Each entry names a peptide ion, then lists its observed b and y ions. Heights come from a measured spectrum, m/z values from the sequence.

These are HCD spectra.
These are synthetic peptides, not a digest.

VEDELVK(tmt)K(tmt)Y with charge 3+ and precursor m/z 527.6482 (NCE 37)
182.081	0.100 (y1+)
229.118	0.270 (b2+)
344.145	0.110 (b3+)
448.802	0.370 (y3++)
498.336	0.450 (y4++)
539.339	0.270 (y2+)
554.878	0.370 (y5++)
619.400	0.490 (y6++)
676.913	1.000 (y7++)
741.434	0.460 (y8++)
896.597	0.070 (y3+)
995.665	0.040 (y4+)

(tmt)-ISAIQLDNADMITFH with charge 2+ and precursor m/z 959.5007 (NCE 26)
156.077	1.000 (y1+)
303.145	0.440 (y2+)
343.254	0.170 (b1+)
404.193	0.550 (y3+)
430.286	0.070 (b2+)
501.323	0.110 (b3+)
517.277	0.120 (y4+)
614.407	0.230 (b4+)
648.317	0.170 (y5+)
742.466	0.190 (b5+)
763.344	0.050 (y6+)
834.381	0.030 (y7+)
855.550	0.180 (b6+)
948.424	0.090 (y8+)
970.577	0.260 (b7+)
1063.451	0.040 (y9+)
1084.620	0.030 (b8+)
1155.657	0.080 (b9+)
1176.535	0.030 (y10+)
1270.684	0.250 (b10+)
1304.594	0.020 (y11+)
1401.724	0.150 (b11+)
1514.809	0.170 (b12+)
1615.856	0.070 (b13+)
1762.925	0.050 (b14+)

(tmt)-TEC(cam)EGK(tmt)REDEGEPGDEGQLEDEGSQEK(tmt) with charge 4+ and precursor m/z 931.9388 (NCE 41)
331.218	0.110 (b1+)
376.276	1.000 (y1+)
460.260	0.160 (b2+)
505.318	0.740 (y2+)
521.933	0.340 (b9+++)
564.947	0.060 (b10+++)
620.291	0.060 (b3+)
626.968	0.320 (b12+++)
633.377	0.340 (y3+)
659.319	0.070 (b13+++)
716.669	0.830 (b15+++)
720.409	0.320 (y4+)
724.882	0.080 (b8++)
749.334	0.160 (b4+)
777.430	0.670 (y5+)
778.690	0.130 (b17+++)
782.396	0.760 (b9++)
806.355	0.070 (b5+)
821.376	0.220 (b18+++)
846.917	0.230 (b10++)
875.428	0.080 (b11++)
906.473	0.260 (y6+)
939.949	0.520 (b12++)
940.427	0.340 (b21+++)
988.450	0.080 (y16++)
1021.500	0.350 (y7+)
1074.499	0.700 (b15++)
1139.021	0.140 (b16++)
1150.542	0.220 (y8+)
1167.531	0.180 (b17++)
1231.561	0.180 (b18++)
1263.627	0.080 (y9+)
1878.890	0.050 (b12+)

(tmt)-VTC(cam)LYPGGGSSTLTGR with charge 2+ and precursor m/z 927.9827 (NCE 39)
175.119	0.270 (y1+)
232.140	0.100 (y2+)
329.239	0.720 (b1+)
333.188	0.100 (y3+)
430.286	0.320 (b2+)
446.272	0.080 (y4+)
495.254	0.030 (y11++)
547.320	0.070 (y5+)
590.317	0.840 (b3+)
634.352	0.050 (y6+)
703.401	0.780 (b4+)
721.384	0.040 (y7+)
778.405	0.050 (y8+)
835.427	0.070 (y9+)
866.464	0.750 (b5+)
892.448	0.150 (y10+)
963.517	0.020 (b6+)
989.501	1.000 (y11+)
1020.539	0.030 (b7+)
1077.560	0.020 (b8+)
1134.582	0.060 (b9+)
1152.564	0.240 (y12+)
1221.614	0.030 (b10+)
1265.648	0.070 (y13+)
1409.693	0.020 (b12+)
1425.679	0.100 (y14+)
1526.727	0.200 (y15+)
1680.846	0.020 (b15+)

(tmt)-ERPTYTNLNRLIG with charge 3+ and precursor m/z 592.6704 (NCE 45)
189.123	0.090 (y2+)
258.161	0.130 (b2++)
359.213	0.240 (b1+)
438.742	0.110 (b5++)
458.309	0.080 (y4+)
489.266	0.150 (b6++)
515.314	0.040 (b2+)
532.298	0.190 (y9++)
546.288	1.000 (b7++)
572.352	0.190 (y5+)
602.830	0.180 (b8++)
659.851	0.350 (b9++)
685.436	0.200 (y6+)
799.478	0.180 (y7+)
900.526	0.260 (y8+)
977.525	0.060 (b6+)
1063.589	0.100 (y9+)
1091.568	0.140 (b7+)
1164.637	0.050 (y10+)
1261.690	0.140 (y11+)

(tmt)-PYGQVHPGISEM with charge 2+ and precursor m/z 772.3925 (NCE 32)
150.058	0.030 (y1+)
279.101	0.030 (y2+)
366.133	0.060 (y3+)
456.250	0.410 (b6++)
479.217	0.010 (y4+)
490.286	0.070 (b2+)
504.777	0.040 (b7++)
533.288	0.480 (b8++)
547.308	0.060 (b3+)
589.830	0.410 (b9++)
633.291	1.000 (y6+)
675.366	0.370 (b4+)
697.867	0.160 (b11++)
770.350	0.060 (y7+)
774.435	0.730 (b5+)
911.494	0.970 (b6+)

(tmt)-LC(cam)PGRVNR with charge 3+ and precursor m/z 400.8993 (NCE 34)
175.119	0.740 (y1+)
194.619	0.040 (y3++)
289.162	0.190 (y2+)
301.180	0.020 (y5++)
343.254	0.680 (b1+)
349.706	0.180 (y6++)
388.230	0.570 (y3+)
407.234	0.300 (b5++)
429.722	0.320 (y7++)
456.768	0.060 (b6++)
503.285	1.000 (b2+)
513.789	0.460 (b7++)
657.359	0.110 (b4+)
698.406	0.060 (y6+)

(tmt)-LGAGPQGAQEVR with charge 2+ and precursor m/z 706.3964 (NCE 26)
175.119	0.410 (y1+)
274.187	1.000 (y2+)
343.254	0.660 (b1+)
400.276	0.210 (b2+)
471.313	0.350 (b3+)
528.334	0.290 (b4+)
531.289	0.040 (y4+)
659.347	0.120 (y6+)
753.446	0.200 (b6+)
810.467	0.080 (b7+)
881.504	0.190 (b8+)
884.458	0.220 (y8+)
941.480	0.390 (y9+)
1009.563	0.150 (b9+)
1012.517	0.150 (y10+)
1069.538	0.810 (y11+)
1138.605	0.910 (b10+)
1237.674	0.320 (b11+)

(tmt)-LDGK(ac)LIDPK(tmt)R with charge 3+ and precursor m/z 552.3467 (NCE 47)
175.119	0.570 (y1+)
266.692	0.020 (y2++)
315.218	1.000 (y3++)
343.208	0.010 (b4++)
343.254	0.130 (b1+)
458.281	0.280 (b2+)
515.303	0.040 (b3+)
599.379	0.040 (y8++)
629.430	0.160 (y3+)
685.408	0.260 (b4+)
798.492	0.090 (b5+)
911.576	0.020 (b6+)
1026.603	0.060 (b7+)

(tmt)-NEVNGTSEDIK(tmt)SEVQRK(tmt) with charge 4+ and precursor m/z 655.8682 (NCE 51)
344.213	0.520 (b1+)
376.276	0.350 (y1+)
380.256	0.050 (y4++)
473.256	1.000 (b2+)
488.293	0.040 (y6++)
532.377	0.020 (y2+)
572.324	0.280 (b3+)
660.435	0.020 (y3+)
686.367	0.150 (b4+)
723.464	0.010 (y8++)
743.389	0.100 (b5+)
759.504	0.040 (y4+)
844.436	0.030 (b6+)
975.578	0.050 (y6+)
1060.511	0.010 (b8+)
1175.538	0.030 (b9+)

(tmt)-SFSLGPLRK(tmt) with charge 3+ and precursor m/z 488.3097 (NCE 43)
266.692	0.040 (y2++)
317.202	0.320 (b1+)
323.234	0.010 (y3++)
371.760	0.060 (y4++)
376.276	0.730 (y1+)
400.271	0.120 (y5++)
456.813	0.060 (y6++)
464.271	0.440 (b2+)
500.329	0.130 (y7++)
544.327	0.100 (b8++)
551.303	1.000 (b3+)
573.863	0.170 (y8++)
664.387	0.240 (b4+)
721.408	0.690 (b5+)
742.514	0.020 (y4+)
799.535	0.080 (y5+)
818.461	0.030 (b6+)
912.619	0.020 (y6+)
931.545	0.070 (b7+)
999.651	0.050 (y7+)